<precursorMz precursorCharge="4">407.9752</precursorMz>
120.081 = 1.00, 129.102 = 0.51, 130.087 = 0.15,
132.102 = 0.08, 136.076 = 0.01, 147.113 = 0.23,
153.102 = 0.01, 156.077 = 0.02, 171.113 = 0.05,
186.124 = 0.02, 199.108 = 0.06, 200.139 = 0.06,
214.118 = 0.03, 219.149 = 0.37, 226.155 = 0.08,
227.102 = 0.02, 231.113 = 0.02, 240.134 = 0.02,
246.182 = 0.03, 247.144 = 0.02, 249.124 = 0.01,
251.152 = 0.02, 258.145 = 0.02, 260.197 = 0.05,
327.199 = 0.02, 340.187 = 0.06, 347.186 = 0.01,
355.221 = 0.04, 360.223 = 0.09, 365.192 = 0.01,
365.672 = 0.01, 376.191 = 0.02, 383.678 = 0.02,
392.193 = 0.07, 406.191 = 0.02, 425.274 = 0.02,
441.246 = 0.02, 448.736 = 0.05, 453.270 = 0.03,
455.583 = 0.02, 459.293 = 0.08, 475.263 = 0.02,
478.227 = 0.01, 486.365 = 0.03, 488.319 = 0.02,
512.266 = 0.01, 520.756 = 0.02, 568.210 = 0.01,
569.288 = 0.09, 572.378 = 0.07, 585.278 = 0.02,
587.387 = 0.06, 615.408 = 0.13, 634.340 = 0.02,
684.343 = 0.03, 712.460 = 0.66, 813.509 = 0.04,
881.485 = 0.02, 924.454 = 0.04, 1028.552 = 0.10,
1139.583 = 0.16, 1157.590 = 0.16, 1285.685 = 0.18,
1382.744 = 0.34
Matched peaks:
120.081: F immonium
129.102: y1-H2O
130.087: y1-NH3
147.113: y1
186.124: internal VN-CO
214.118: internal VN
219.149: a2
226.155: internal PK
240.134: internal KE-H2O
246.182: y2
247.144: b2
251.152: internal HL
258.145: internal KE
355.221: y6²⁺
360.223: y3
441.246: y8²⁺
459.293: y4
572.378: y5
634.340: y11-H2O²⁺
881.485: y8
1028.552: y9
1139.583: y10-H2O
1157.590: y10
1285.685: y11
1382.744: y12
ID: FVPKEFGDHLVNVK
Posterior probability: 99%
Chemical formula: C77H117N19O20; Theoretical neutral mass: 1627.8722 Da; Precursor error: -0.3 ppm; Backbone bonds with an ion: 11 of 13; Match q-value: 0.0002; Taxon: Nematostella vectensis; Residues the ladder does not order: F1-V2, G7-D8

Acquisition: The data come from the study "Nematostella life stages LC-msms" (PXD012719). Sample: Nematostella vectensis. The digestion used trypsin. Which instrument? Q Exactive. Peaks come from MaxQuant's processed lists, in which most multiply charged fragments are given as 1+.